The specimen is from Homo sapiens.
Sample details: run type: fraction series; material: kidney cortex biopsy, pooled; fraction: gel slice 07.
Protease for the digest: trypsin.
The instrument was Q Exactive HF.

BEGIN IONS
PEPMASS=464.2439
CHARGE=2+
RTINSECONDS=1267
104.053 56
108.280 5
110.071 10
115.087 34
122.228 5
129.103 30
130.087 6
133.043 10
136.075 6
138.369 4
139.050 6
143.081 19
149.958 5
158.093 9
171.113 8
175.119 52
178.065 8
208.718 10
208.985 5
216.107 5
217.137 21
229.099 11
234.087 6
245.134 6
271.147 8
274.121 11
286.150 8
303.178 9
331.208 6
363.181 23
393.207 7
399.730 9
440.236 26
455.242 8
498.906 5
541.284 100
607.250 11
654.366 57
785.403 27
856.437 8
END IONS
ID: AAMITHQR, 0.99
Modifications: none; Theoretical neutral mass: 926.4756 Da; Precursor error: -2.6 ppm; Matched intensity: 72%; Bond coverage: 7 of 7; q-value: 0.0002; Organism: Homo sapiens
Interpreted peaks: 104.05 = imm. M, 110.07 = imm. H, 115.09 = a2, 143.08 = b2, 158.09 = y1-NH3, 175.12 = y1, 217.14 = MI-CO internal, 245.13 = MI internal, 271.15 = y4++, 274.12 = b3, 286.15 = y2-NH3, 303.18 = y2, 393.21 = y6++, 440.24 = y3, 455.24 = precursor-H2O++, 541.28 = y4, 654.37 = y5, 785.40 = y6, 856.44 = y7